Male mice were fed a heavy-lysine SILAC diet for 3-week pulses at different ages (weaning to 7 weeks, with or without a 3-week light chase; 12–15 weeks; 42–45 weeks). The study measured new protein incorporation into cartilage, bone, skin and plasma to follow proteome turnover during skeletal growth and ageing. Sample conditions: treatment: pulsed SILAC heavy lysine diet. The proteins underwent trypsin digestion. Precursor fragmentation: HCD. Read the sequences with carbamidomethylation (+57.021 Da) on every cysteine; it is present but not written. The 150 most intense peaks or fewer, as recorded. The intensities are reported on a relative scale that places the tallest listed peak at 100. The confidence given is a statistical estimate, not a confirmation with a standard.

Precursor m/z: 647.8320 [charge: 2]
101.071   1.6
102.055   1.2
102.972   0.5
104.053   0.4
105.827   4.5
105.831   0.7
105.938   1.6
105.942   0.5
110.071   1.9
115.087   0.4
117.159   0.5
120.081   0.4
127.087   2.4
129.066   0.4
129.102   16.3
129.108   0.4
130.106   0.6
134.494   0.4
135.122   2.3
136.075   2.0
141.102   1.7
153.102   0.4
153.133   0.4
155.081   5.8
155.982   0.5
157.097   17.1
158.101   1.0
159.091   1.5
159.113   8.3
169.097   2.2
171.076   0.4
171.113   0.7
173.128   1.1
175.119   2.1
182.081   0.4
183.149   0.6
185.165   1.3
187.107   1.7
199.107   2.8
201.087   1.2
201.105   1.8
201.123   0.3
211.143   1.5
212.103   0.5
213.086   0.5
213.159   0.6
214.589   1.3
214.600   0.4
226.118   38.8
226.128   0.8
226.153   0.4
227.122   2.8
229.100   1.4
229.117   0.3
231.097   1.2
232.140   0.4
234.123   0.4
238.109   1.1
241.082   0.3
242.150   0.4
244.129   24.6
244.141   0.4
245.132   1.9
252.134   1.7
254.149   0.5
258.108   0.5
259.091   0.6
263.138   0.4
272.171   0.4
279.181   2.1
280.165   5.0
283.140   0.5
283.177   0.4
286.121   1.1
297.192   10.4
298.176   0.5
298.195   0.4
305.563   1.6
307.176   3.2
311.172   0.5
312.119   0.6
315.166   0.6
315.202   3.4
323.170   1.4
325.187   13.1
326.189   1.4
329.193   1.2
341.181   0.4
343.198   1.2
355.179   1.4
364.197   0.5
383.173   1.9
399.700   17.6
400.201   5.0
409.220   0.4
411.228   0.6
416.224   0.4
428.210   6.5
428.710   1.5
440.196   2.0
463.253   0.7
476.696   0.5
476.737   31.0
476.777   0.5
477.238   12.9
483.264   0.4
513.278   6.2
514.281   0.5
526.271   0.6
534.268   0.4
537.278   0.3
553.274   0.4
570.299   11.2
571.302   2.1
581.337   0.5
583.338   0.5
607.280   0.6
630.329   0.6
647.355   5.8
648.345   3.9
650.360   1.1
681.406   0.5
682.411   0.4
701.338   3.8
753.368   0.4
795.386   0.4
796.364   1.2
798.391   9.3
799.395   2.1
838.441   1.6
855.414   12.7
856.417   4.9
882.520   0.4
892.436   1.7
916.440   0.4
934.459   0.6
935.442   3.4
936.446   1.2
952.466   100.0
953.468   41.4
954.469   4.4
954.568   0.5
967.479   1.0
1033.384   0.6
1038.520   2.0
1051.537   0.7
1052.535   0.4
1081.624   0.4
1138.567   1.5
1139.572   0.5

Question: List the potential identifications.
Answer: GVSVPGPMGPSGPR, probability 99%

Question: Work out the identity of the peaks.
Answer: 175.119 y1, 272.171 y2, 329.193 y3, 416.224 y4, 513.278 y5, 570.299 y6, 701.338 y7, 798.391 y8, 399.700 y8++, 855.414 y9, 428.210 y9++, 952.466 y10, 476.737 y10++, 1051.537 y11, 526.271 y11++, 1138.567 y12, 157.097 b2, 244.129 b3, 343.198 b4, 553.274 y6-NH3, 934.459 y10-H2O, 935.442 y10-NH3, 226.118 b3-H2O, 325.187 b4-H2O, 129.102 a2, 315.202 a4, 127.087 internal-PG-CO, 155.081 internal-PG, 159.113 internal-VS-CO, 169.097 internal-VS-H2O, 187.107 internal-VS, 201.105 internal-PM-CO, 229.100 internal-PM, 252.134 internal-PGP, 254.149 internal-VPG, 286.121 internal-GPM, 341.181 internal-SVPG, 383.173 internal-PGPM, 440.196 internal-PGPMG, 104.053 imm M, 130.106 a2 isotope, 158.101 b2 isotope, 227.122 b3-H2O isotope, 245.132 b3 isotope, 326.189 b4-H2O isotope, 400.201 y8++ isotope, 428.710 y9++ isotope, 477.238 y10++ isotope, 514.281 y5 isotope, 571.302 y6 isotope, 799.395 y8 isotope, 856.417 y9 isotope, 936.446 y10-NH3 isotope, 953.468 y10 isotope, 954.469 y10 2nd isotope, 1052.535 y11 isotope, 1139.572 y12 isotope

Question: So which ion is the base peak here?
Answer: It is y10 at m/z 952.466: the last 10 residues (PGPMGPSGPR), charge 1+.